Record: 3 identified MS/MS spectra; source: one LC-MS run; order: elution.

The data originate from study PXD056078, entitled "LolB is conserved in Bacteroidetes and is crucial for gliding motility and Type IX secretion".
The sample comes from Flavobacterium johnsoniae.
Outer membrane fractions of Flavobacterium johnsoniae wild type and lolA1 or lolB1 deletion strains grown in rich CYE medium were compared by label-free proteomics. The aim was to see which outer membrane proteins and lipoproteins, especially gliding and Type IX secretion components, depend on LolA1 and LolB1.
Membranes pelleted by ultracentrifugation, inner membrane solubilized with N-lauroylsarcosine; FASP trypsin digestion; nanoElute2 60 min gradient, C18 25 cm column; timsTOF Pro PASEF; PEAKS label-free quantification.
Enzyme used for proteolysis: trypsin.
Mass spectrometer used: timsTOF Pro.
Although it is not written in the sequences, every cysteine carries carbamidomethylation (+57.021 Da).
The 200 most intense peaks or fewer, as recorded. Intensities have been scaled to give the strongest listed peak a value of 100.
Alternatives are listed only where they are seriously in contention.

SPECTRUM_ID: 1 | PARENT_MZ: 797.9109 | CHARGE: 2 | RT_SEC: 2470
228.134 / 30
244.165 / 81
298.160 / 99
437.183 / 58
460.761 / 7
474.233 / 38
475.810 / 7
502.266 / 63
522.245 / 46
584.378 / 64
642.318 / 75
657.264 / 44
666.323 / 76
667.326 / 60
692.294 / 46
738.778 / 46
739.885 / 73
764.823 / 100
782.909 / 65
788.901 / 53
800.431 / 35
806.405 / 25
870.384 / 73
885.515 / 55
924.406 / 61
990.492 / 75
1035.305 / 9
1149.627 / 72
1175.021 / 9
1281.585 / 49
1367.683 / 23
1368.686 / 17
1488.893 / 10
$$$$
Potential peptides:
* NLSMTYTEANLLPK [90%]
PTMs: none | Formula: C70H115N17O23S | Order not fixed by the main ion series: N1-L2, S3-M4, T5-Y6, T7-A9, N10-L12, P13-K14
Ions assigned: 244.165 y2 | 584.378 y5 | 885.515 y8 | 1149.627 y10 | 1367.683 y12 | 228.134 b2 | 692.294 b6-H2O | 788.901 precursor-H2O(2+) | 1368.686 y12 iso1

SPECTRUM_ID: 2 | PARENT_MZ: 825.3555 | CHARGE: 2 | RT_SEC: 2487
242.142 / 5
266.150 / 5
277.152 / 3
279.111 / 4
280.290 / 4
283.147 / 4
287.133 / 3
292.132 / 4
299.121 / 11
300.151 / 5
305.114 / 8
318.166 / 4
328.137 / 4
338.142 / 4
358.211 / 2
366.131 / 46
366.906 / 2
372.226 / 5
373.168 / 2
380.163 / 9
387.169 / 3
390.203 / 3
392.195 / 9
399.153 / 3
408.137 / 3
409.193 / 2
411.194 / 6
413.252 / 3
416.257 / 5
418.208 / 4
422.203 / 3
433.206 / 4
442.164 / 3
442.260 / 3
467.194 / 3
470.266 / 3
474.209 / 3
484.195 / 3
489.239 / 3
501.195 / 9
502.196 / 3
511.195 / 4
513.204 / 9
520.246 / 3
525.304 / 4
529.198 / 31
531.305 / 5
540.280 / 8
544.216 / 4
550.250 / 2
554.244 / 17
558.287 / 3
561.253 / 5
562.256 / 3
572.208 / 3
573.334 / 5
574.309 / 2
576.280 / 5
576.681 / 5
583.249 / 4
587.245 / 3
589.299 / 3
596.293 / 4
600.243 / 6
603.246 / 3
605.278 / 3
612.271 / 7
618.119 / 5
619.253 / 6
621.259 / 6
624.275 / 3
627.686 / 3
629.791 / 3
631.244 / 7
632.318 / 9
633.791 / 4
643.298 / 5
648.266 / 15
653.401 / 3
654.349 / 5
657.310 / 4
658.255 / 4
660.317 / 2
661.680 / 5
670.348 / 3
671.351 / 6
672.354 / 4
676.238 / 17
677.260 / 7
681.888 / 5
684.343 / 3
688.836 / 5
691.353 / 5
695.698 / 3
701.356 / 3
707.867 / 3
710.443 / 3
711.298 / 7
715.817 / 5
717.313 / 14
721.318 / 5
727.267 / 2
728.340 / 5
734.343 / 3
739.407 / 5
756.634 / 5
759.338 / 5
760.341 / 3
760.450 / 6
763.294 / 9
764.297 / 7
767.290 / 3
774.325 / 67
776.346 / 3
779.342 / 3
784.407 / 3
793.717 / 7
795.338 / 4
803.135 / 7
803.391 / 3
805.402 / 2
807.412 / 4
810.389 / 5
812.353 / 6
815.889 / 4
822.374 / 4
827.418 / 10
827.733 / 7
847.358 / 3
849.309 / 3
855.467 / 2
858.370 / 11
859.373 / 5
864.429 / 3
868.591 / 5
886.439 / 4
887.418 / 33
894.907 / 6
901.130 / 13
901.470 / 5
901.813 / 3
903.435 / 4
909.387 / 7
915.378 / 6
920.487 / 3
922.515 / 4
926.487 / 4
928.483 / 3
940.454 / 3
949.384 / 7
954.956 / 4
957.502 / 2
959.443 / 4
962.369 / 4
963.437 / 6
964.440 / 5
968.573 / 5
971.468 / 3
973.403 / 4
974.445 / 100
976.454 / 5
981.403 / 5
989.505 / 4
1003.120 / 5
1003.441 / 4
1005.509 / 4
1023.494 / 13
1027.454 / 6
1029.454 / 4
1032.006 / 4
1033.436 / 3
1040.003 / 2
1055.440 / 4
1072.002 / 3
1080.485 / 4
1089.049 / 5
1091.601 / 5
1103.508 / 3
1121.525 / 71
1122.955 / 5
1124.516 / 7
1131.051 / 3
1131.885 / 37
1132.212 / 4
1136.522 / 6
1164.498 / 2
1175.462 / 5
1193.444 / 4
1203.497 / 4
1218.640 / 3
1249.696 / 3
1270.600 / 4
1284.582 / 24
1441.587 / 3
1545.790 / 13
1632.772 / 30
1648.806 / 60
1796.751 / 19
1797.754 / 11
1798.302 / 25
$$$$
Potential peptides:
* SDYYFSLGYYDEK [99%]
PTMs: none | Formula: C78H100N14O26 | Order not fixed by the main ion series: S1-Y3, Y10-K13
Ions assigned: 554.244 y4 | 717.313 y5 | 774.325 y6 | 887.418 y7 | 974.445 y8 | 1121.525 y9 | 561.253 y9(2+) | 1284.582 y10 | 366.131 b3 | 529.198 b4 | 763.294 b6 | 373.168 y3-H2O | 1103.508 y9-H2O | 633.791 y10-H2O(2+) | 715.817 y11-NH3(2+) | 658.255 b5-H2O | 858.370 b7-H2O | 915.378 b8-H2O | 338.142 a3 | 442.164 int DYY | 764.297 b6 iso1 | 859.373 b7-H2O iso1

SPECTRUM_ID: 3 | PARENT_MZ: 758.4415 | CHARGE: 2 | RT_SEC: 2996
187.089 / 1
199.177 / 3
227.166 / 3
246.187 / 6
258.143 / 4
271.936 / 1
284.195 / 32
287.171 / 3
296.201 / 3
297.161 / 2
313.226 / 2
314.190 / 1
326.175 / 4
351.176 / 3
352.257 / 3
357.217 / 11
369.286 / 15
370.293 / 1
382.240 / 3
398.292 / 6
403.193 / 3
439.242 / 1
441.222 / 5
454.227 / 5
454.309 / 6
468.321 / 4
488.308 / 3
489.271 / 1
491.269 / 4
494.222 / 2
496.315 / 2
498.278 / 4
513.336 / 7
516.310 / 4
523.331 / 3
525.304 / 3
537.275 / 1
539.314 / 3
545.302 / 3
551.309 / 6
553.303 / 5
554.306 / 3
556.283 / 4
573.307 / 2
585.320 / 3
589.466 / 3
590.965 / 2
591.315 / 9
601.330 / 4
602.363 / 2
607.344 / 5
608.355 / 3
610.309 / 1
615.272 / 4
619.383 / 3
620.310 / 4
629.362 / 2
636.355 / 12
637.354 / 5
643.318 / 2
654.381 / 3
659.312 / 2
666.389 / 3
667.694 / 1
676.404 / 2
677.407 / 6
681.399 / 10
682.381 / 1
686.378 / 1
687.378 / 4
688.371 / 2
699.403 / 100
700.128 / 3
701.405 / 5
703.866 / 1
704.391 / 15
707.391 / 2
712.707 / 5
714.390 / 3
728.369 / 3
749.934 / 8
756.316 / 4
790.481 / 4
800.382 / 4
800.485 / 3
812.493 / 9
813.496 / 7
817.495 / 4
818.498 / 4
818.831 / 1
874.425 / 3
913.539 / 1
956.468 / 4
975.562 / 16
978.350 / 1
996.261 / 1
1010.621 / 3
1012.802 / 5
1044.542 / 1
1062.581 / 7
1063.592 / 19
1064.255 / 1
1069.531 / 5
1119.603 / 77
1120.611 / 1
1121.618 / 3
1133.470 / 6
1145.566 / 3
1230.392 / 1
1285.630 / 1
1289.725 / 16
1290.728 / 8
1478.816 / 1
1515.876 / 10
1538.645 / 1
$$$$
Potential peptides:
* IIGIGSYIPNLEVK [99%]
PTMs: none | Formula: C71H118N16O20 | Order not fixed by the main ion series: L11-K14
Ions assigned: 488.308 y4 | 602.363 y5 | 699.403 y6 | 812.493 y7 | 975.562 y8 | 1062.581 y9 | 1119.603 y10 | 1289.725 y12 | 284.195 b3 | 454.309 b5 | 704.391 b7 | 817.495 b8 | 357.217 y3-H2O | 585.320 y5-NH3 | 681.399 y6-H2O | 682.381 y6-NH3 | 551.309 y10-H2O(2+) | 636.355 y12-H2O(2+) | 523.331 b6-H2O | 686.378 b7-H2O | 199.177 a2 | 676.404 a7 | 749.934 precursor-NH3(2+) | 1515.876 precursor | 258.143 int IGS | 454.227 int PNLE | 813.496 y7 iso1 | 818.498 b8 iso1 | 1120.611 y10 iso1 | 1290.728 y12 iso1